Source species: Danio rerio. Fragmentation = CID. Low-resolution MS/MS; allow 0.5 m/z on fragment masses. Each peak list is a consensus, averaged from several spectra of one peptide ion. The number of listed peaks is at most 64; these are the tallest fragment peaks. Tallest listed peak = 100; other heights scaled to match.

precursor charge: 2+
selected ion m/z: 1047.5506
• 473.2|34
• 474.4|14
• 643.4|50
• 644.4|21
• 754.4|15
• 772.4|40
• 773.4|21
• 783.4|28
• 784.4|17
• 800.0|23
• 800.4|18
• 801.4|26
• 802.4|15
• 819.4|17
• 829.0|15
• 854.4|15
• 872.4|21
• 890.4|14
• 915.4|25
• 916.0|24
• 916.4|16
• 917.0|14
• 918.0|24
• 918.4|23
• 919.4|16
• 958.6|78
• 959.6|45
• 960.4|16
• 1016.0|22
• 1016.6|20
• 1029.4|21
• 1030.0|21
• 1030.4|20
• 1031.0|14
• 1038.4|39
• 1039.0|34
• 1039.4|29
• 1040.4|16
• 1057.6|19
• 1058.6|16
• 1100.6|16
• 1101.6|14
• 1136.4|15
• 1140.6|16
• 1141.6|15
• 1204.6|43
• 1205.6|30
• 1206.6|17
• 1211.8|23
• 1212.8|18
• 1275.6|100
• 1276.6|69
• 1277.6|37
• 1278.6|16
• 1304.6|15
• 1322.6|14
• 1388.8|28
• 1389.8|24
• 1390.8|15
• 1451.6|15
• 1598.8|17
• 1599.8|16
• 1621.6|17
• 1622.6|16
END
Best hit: YTSSGPLLAM[+15.9949]VWEGLNVIK
Assignment confidence: 99%
Modifications: oxidation on M10
Calculated mass: 2093.0867 Da
Stretches of unproven order: Y1-T2, S3-G5, P6-L7, G14-L15, N16-K19
Labelled peaks: 473.2 = y4 | 474.4 = y4 isotope | 643.4 = y6 | 644.4 = y6 isotope | 754.4 = y7-H2O | 772.4 = y7 | 773.4 = y7 isotope | 800.0 = y14++ | 801.4 = b8-H2O | 802.4 = b8-H2O isotope | 819.4 = b8 | 872.4 = b9-H2O | 890.4 = b9 | 915.4 = y17++ | 958.6 = y8 | 959.6 = y8 isotope | 1038.4 = parent-H2O++ | 1057.6 = y9 | 1058.6 = y9 isotope | 1136.4 = b11 | 1204.6 = y10 | 1205.6 = y10 isotope | 1275.6 = y11 | 1276.6 = y11 isotope | 1304.6 = b12-H2O | 1322.6 = b12 | 1388.8 = y12 | 1389.8 = y12 isotope | 1451.6 = b13 | 1598.8 = y14 | 1599.8 = y14 isotope